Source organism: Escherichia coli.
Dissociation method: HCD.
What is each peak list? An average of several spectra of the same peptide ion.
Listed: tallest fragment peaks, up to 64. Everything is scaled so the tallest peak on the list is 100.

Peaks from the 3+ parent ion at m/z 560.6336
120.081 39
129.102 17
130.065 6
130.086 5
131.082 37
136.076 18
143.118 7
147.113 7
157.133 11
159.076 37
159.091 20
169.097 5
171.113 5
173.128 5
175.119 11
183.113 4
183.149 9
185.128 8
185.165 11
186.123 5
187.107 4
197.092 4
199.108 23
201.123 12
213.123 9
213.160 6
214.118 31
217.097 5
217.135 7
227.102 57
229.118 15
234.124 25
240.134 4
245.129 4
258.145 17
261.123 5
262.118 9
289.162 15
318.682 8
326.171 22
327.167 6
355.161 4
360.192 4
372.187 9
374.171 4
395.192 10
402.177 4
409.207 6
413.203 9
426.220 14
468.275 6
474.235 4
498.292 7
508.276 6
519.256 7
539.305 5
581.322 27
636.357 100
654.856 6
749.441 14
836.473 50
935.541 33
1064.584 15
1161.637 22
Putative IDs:
1. SAVNFPEVSLPLHGGR [very high, 99%]
Modifications: none; Calculated monoisotopic mass: 1678.8791 Da; Matched intensity: 80%; Backbone bonds with an ion: 13 of 15; Protein: D-3-phosphoglycerate dehydrogenase (serA, P0A9T0); Residues: 323-338
Matched peaks: 120.081 = imm. F; 131.082 = a2; 143.118 = int AV-CO; 159.076 = b2; 169.097 = int VS-H2O; 171.113 = int AV; 173.128 = int SL-CO; 175.119 = y1; 183.113 = int SL-H2O; 186.123 = int VN-CO; 187.107 = int VS; 199.108 = int PE-CO; 201.123 = int SL; 214.118 = int VN; 217.135 = int FP-CO; 227.102 = int PE; 229.118 = int EV; 234.124 = int NF-CO; 240.134 = b3-H2O; 245.129 = int FP; 258.145 = b3; 262.118 = int NF; 289.162 = y3; 318.682 = y6(2+); 326.171 = int PEV; 355.161 = b4-NH3; 372.187 = b4; 374.171 = int FPE; 413.203 = int PEVS; 426.220 = y4; 468.275 = y9(2+); 519.256 = b5; 539.305 = y5; 581.322 = y11(2+); 636.357 = y6; 654.856 = y12(2+); 749.441 = y7; 836.473 = y8; 935.541 = y9; 1064.584 = y10; 1161.637 = y11